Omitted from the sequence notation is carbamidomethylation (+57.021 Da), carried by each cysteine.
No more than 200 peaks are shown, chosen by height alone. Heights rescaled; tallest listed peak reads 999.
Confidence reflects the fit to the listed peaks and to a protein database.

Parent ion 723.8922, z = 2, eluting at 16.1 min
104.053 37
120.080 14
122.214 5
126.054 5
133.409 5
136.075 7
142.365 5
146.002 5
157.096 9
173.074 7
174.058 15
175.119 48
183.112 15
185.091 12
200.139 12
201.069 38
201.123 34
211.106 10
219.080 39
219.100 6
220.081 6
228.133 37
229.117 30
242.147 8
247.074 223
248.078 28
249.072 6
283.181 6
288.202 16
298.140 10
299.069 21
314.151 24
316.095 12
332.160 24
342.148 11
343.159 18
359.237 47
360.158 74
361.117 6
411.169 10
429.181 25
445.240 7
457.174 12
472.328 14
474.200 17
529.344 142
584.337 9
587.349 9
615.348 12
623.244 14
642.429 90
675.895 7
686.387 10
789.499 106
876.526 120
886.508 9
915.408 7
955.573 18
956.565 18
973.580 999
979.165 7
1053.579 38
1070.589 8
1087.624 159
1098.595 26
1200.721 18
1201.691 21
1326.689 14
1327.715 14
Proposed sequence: MDLNPSFLGIALR
Estimated probability: 99%
Molecular formula: C65H107N17O18S; Backbone bonds with an ion: 11 of 12; Order not fixed by the main ion series: M1-D2
What each peak is:
| m/z | ion |
|---|---|
| 175.119 | y1 |
| 288.202 | y2 |
| 359.237 | y3 |
| 472.328 | y4 |
| 529.344 | y5 |
| 642.429 | y6 |
| 789.499 | y7 |
| 876.526 | y8 |
| 973.580 | y9 |
| 1087.624 | y10 |
| 247.074 | b2 |
| 360.158 | b3 |
| 474.200 | b4 |
| 955.573 | y9-H2O |
| 1070.589 | y10-NH3 |
| 342.148 | b3-H2O |
| 457.174 | b4-NH3 |
| 219.080 | a2 |
| 332.160 | a3 |
| 157.096 | int(PS-CO) |
| 185.091 | int(PS) |
| 200.139 | int(LN-CO) |
| 201.123 | int(DL-CO) |
| 228.133 | int(LN) |
| 229.117 | int(DL) |
| 242.147 | int(GIA) |
| 343.159 | int(DLN) |
| 445.240 | int(PSFL) |
| 615.348 | int(PSFLGI) |
| 104.053 | imm(M) |
| 120.080 | imm(F) |
| 220.081 | a2 isotope |
| 248.078 | b2 isotope |

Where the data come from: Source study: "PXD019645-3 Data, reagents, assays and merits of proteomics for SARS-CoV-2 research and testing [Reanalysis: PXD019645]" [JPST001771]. Sample conditions: material: cells. Protease: trypsin. The data come from Orbitrap Fusion Lumos.